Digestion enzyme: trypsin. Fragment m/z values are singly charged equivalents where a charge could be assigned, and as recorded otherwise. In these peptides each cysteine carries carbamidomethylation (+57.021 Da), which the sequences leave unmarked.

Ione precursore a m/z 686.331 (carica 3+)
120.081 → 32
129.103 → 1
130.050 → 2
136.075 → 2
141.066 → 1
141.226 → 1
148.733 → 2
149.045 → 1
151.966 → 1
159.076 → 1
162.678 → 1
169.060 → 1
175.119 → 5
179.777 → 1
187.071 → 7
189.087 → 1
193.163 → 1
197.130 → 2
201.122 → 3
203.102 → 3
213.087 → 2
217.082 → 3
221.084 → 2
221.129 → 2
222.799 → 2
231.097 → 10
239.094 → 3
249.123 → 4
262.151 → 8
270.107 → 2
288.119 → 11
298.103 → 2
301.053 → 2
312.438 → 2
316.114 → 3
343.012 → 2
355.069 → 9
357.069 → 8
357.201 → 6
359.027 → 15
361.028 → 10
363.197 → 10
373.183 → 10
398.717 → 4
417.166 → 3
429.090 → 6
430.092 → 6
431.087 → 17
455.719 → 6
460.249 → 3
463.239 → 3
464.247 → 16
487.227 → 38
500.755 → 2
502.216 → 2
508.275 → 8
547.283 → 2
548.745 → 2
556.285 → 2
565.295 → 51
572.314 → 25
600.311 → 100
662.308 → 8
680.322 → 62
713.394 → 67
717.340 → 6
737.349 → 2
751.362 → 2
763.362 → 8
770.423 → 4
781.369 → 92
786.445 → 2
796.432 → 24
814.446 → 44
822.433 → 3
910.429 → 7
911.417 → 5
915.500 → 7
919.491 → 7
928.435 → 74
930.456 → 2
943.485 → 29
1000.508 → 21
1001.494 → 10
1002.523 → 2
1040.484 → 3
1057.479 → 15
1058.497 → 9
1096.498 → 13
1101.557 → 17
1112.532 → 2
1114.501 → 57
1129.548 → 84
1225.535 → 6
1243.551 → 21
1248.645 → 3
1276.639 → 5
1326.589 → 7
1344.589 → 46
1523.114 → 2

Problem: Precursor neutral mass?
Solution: With 1.00728 as the proton mass, (m/z − 1.00728) × 3 = 2055.971 Da.

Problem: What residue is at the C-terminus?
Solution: R, that is, arginine.

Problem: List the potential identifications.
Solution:
#1 RTDNIITEGEFTDTTTSR (very strong, 99%)

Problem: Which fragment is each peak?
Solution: 120.081 imm(F), 159.076 internal EG-CO, 169.060 internal EG-H2O, 175.119 y1, 187.071 internal EG, 189.087 internal TS, 203.102 internal TT, 213.087 internal TE-H2O, 217.082 internal TD, 221.129 internal FT-CO, 231.097 internal TE, 249.123 internal FT, 262.151 y2, 270.107 internal TEG-H2O, 288.119 internal TEG, 298.103 internal EGE-H2O, 316.114 internal EGE, 357.201 b6 2+, 363.197 y3, 373.183 b3, 398.717 b7-H2O 2+, 455.719 y8-H2O 2+, 463.239 b8-H2O 2+, 464.247 y4, 487.227 b4, 500.755 b9 2+, 547.283 y5-H2O, 548.745 y10-H2O 2+, 565.295 y5, 572.314 a5, 600.311 b5, 662.308 y6-H2O, 680.322 y6, 713.394 b6, 763.362 y7-H2O, 781.369 y7, 786.445 a7, 796.432 b7-H2O, 814.446 b7, 910.429 y8-H2O, 911.417 y8-NH3, 928.435 y8, 943.485 b8, 1000.508 b9, 1057.479 y9, 1096.498 y10-H2O, 1101.557 a10, 1112.532 b10-NH3, 1114.501 y10, 1129.548 b10, 1225.535 y11-H2O, 1243.551 y11, 1326.589 y12-H2O, 1344.589 y12

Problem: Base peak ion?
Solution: Ion: b5. m/z: 600.311. Corresponds to the first 5 residues (RTDNI), charge 1+.

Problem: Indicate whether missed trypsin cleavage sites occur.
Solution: The chain stayed uncut after R1, which makes 1.

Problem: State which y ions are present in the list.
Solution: y1, y2, y3, y4, y5, y6, y7, y8, y9, y10, y11 and y12.